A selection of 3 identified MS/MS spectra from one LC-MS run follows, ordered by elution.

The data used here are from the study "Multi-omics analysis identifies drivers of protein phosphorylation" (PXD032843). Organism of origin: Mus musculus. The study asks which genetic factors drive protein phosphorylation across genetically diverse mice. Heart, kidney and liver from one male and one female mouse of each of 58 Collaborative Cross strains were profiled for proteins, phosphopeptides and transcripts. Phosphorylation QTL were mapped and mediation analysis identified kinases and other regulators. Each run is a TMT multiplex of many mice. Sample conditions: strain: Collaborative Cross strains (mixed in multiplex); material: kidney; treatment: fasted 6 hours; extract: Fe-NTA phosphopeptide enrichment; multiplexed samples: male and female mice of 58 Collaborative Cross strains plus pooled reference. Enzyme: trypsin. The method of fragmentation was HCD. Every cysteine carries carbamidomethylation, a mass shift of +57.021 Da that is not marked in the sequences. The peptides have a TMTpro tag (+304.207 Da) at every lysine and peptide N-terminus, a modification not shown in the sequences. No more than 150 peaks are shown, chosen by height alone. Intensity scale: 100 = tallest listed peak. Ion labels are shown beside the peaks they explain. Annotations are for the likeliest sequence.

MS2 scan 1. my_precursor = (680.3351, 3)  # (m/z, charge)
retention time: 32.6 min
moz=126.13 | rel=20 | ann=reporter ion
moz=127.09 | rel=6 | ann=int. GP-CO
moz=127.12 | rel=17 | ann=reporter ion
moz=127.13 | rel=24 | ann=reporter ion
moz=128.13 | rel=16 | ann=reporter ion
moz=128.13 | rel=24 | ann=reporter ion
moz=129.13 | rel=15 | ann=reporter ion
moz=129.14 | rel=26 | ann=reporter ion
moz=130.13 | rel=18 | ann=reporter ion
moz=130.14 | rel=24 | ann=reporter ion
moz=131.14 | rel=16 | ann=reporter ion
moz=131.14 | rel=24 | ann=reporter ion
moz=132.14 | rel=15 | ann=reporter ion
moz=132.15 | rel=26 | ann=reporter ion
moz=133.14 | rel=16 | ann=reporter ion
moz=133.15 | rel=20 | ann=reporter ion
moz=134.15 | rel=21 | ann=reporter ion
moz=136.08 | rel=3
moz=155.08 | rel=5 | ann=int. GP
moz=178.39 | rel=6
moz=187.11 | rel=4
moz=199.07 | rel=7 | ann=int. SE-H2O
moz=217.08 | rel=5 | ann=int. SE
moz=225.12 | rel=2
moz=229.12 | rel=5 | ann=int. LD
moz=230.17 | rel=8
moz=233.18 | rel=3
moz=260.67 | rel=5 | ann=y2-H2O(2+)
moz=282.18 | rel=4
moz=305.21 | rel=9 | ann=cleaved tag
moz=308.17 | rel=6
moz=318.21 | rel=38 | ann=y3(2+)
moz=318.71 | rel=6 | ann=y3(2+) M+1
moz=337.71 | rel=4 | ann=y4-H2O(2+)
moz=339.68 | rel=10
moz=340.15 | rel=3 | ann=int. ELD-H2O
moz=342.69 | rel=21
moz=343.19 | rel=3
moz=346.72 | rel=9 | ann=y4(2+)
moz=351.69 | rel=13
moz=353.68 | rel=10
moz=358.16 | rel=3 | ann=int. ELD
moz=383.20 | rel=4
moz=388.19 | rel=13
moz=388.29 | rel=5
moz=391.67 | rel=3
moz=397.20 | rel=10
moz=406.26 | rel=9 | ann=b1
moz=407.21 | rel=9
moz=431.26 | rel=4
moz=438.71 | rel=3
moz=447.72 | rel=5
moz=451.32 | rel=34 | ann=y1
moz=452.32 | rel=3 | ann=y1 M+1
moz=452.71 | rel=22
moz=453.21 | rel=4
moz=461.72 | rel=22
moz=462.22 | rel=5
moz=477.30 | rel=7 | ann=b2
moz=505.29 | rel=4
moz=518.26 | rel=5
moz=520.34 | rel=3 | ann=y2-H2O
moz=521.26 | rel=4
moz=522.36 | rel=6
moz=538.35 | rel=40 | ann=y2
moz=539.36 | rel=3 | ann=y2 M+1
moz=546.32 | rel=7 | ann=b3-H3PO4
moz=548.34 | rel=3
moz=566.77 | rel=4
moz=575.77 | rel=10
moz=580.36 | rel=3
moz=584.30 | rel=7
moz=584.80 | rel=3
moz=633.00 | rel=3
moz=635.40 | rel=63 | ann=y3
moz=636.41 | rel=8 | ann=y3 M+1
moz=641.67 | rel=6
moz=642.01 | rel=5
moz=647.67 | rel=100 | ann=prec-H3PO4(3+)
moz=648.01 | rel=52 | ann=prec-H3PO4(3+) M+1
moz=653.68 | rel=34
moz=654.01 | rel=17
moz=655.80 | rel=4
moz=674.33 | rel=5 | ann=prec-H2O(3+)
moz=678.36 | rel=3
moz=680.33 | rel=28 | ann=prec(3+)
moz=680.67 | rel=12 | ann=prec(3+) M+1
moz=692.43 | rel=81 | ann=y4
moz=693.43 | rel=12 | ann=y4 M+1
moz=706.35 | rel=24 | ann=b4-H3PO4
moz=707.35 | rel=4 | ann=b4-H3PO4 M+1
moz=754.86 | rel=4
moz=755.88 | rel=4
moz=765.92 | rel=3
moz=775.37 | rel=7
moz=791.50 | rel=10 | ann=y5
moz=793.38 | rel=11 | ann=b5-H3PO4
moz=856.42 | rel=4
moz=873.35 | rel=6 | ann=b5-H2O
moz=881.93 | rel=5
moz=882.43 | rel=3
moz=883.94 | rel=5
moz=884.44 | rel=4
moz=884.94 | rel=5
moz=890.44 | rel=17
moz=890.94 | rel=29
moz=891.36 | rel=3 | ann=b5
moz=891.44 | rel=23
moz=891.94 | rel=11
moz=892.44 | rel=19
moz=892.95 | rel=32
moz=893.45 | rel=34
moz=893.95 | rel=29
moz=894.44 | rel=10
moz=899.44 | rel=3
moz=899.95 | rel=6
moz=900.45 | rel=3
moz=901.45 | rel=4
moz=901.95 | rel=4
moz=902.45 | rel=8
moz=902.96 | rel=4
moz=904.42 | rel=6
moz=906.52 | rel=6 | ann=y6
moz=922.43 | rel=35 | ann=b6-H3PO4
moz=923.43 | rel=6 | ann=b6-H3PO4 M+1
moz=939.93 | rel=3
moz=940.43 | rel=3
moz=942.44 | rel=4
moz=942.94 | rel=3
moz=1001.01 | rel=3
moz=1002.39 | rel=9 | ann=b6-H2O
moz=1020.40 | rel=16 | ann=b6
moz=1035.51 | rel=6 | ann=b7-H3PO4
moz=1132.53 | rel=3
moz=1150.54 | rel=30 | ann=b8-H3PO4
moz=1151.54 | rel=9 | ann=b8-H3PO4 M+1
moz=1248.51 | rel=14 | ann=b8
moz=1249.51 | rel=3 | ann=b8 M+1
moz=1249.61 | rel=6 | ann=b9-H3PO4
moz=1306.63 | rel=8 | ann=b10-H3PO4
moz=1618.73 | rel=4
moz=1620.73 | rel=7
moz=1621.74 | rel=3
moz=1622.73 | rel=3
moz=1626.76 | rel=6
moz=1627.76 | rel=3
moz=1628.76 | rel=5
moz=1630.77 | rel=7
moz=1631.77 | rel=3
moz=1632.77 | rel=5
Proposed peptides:
1. TAS(ph)CSELDVGPSK | 0.99
Elemental formula: C70[13C]14H142N17[15N]4O32PS
Calculated mass: 2037.9939 Da
Precursor mass error: -5.1 ppm
Intensity explained: 62%
Taxon: Mus musculus

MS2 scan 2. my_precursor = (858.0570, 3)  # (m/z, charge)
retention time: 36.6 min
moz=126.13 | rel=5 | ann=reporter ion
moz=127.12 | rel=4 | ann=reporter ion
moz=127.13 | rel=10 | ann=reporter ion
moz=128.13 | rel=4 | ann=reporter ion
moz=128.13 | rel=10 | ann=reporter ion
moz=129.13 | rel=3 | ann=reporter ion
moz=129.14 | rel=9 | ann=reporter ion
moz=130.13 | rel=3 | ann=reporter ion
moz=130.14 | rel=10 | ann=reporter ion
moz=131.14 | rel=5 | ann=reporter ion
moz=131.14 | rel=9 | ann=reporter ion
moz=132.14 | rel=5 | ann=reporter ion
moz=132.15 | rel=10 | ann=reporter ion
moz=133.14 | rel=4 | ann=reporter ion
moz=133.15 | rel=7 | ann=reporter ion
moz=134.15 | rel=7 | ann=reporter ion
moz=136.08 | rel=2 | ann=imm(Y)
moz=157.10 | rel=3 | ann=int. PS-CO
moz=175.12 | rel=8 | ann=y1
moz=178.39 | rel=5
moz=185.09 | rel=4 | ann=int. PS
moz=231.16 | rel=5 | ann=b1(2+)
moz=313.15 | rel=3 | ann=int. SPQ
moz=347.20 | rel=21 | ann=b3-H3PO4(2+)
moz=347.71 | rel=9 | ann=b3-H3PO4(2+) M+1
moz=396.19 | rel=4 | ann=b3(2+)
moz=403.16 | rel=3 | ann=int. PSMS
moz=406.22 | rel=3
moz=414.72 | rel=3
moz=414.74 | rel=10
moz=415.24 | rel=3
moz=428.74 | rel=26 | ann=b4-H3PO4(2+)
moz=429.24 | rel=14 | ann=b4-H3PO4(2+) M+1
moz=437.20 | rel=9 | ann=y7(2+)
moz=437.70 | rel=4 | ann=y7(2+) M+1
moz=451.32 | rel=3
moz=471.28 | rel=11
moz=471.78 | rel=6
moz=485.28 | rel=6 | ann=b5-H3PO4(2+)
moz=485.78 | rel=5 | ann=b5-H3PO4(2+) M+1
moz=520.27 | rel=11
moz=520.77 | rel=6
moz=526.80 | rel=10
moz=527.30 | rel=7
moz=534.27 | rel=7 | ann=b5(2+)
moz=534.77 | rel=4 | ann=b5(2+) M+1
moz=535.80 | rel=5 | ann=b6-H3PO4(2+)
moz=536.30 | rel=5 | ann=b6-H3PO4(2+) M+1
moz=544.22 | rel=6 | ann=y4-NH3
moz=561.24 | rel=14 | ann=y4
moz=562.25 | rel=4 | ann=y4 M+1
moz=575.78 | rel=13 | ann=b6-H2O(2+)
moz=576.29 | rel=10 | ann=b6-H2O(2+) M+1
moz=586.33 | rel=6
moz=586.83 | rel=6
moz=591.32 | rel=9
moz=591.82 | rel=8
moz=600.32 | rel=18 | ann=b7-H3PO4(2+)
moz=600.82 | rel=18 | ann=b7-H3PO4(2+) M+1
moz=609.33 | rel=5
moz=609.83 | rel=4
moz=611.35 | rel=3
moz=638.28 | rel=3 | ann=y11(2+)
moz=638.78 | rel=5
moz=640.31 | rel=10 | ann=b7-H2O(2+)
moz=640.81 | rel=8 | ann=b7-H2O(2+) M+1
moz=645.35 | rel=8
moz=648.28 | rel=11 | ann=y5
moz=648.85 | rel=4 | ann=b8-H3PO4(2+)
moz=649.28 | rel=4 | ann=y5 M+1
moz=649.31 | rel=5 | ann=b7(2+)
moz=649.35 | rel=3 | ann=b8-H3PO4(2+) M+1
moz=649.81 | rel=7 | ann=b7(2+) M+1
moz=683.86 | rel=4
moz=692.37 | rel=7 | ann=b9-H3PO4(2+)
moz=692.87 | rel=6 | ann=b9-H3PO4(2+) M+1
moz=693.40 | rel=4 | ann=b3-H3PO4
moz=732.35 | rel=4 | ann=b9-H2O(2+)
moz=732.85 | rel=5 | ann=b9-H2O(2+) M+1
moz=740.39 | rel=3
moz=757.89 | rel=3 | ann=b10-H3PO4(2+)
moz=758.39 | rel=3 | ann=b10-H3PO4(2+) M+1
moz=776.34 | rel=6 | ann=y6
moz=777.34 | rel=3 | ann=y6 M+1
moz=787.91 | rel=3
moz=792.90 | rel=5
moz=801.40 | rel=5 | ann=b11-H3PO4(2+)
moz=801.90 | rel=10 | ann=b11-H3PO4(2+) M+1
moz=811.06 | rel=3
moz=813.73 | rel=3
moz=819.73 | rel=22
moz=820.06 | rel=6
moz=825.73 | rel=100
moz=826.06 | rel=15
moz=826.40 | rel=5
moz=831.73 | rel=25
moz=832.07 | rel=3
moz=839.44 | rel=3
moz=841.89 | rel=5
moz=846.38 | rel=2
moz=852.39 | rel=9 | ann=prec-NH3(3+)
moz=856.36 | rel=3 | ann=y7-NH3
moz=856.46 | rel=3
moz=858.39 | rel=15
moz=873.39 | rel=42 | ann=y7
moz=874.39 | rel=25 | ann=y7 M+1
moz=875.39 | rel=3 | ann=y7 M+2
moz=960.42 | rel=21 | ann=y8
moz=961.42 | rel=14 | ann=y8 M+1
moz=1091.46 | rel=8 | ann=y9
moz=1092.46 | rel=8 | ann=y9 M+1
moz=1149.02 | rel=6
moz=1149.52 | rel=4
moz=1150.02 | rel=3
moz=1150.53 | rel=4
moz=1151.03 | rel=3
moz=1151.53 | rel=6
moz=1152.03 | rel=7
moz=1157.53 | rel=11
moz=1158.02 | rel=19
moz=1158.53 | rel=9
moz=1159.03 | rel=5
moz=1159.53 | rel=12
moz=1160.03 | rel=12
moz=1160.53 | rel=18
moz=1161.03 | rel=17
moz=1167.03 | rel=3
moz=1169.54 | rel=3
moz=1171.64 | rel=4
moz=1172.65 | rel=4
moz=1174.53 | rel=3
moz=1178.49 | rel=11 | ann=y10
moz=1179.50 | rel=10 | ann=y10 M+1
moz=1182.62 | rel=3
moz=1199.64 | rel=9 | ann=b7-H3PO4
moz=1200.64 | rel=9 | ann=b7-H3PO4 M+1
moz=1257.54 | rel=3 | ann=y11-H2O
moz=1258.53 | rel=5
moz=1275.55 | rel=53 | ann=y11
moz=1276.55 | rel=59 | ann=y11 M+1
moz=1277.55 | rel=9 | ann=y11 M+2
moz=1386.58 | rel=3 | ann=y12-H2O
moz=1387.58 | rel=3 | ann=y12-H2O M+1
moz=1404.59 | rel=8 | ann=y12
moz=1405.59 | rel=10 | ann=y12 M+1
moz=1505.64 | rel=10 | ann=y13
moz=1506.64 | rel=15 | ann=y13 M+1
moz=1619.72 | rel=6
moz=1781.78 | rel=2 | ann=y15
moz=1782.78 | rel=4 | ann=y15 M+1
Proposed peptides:
1. RYS(ph)YLTEPSMSPQSPCER | 0.99
Elemental formula: C100[13C]7H168N27[15N]2O38PS2
Calculated mass: 2571.1460 Da
Precursor mass error: +1.2 ppm
Intensity explained: 60%
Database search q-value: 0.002
Taxon: Mus musculus

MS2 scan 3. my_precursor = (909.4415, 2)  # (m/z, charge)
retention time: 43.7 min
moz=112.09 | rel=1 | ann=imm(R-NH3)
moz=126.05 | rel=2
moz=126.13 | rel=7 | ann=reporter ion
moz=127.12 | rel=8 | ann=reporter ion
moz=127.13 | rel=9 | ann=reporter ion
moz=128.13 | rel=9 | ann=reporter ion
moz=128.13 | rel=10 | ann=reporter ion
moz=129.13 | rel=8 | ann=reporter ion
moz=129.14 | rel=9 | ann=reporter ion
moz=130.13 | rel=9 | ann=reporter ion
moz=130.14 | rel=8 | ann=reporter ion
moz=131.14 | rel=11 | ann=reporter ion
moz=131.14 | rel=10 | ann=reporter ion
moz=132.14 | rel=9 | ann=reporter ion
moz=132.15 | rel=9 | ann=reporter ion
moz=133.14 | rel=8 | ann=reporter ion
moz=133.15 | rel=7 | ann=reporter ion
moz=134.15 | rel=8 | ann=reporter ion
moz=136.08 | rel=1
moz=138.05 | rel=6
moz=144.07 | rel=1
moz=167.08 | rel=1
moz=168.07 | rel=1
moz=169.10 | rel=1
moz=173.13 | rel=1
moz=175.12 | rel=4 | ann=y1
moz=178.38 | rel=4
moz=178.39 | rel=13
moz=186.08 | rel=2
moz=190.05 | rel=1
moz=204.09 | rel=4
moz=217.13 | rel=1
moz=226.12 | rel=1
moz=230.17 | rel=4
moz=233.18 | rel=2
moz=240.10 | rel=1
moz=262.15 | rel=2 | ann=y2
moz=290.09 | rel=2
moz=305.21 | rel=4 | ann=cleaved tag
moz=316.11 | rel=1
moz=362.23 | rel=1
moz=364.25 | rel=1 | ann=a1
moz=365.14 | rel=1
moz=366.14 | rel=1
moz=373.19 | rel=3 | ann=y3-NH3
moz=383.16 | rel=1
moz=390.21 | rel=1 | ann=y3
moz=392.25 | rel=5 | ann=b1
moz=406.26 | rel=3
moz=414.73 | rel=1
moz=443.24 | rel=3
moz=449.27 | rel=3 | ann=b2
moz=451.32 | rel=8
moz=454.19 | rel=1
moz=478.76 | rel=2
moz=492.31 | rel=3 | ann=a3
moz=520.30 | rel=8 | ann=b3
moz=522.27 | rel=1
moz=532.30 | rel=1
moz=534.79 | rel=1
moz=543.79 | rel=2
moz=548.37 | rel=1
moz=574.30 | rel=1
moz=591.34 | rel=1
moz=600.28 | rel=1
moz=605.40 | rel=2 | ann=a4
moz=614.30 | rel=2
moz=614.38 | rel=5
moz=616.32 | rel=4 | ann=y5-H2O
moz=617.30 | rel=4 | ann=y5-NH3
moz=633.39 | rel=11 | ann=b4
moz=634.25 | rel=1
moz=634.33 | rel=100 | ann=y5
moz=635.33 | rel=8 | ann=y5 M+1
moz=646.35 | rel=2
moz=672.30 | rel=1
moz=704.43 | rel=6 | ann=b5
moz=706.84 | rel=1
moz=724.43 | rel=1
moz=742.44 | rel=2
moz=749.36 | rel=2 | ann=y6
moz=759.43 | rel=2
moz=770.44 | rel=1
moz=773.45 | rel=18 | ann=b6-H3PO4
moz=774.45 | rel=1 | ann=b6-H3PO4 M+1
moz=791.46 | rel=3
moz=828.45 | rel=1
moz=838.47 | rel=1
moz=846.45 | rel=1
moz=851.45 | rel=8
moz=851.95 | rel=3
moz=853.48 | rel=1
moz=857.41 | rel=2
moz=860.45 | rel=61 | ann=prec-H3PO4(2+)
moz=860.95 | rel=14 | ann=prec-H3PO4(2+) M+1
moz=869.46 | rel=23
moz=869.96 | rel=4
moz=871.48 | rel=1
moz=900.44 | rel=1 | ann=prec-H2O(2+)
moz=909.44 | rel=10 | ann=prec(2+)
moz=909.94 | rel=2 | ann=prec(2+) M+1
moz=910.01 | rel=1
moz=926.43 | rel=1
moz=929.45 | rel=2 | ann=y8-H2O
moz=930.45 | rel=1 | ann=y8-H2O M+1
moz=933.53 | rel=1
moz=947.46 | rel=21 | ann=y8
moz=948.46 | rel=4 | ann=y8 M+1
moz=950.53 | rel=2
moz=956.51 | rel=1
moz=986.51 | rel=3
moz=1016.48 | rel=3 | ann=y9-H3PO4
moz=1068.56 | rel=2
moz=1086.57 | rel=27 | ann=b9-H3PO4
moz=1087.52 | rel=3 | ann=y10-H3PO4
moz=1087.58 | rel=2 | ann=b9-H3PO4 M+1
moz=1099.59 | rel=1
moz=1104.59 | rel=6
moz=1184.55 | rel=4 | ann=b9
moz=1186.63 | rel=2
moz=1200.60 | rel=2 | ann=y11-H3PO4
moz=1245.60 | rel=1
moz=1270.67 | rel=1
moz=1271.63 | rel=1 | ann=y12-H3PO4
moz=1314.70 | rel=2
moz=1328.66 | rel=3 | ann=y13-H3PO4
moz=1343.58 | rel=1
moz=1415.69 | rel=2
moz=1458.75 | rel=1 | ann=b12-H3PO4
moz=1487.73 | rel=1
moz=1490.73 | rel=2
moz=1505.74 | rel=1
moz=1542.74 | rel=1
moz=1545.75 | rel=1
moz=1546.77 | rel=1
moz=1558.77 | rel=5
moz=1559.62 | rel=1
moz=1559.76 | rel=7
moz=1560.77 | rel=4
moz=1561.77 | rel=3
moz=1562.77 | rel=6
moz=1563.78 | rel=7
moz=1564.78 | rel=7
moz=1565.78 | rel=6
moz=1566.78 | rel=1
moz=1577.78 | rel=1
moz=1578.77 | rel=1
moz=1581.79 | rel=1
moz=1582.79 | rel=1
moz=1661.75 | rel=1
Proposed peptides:
1. SGALAS(ph)PTDPFQSR | 0.98
Elemental formula: C69[13C]7H122N19[15N]2O28P
Calculated mass: 1816.8681 Da
Precursor mass error: +0.2 ppm
Intensity explained: 68%
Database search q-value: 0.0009
Taxon: Mus musculus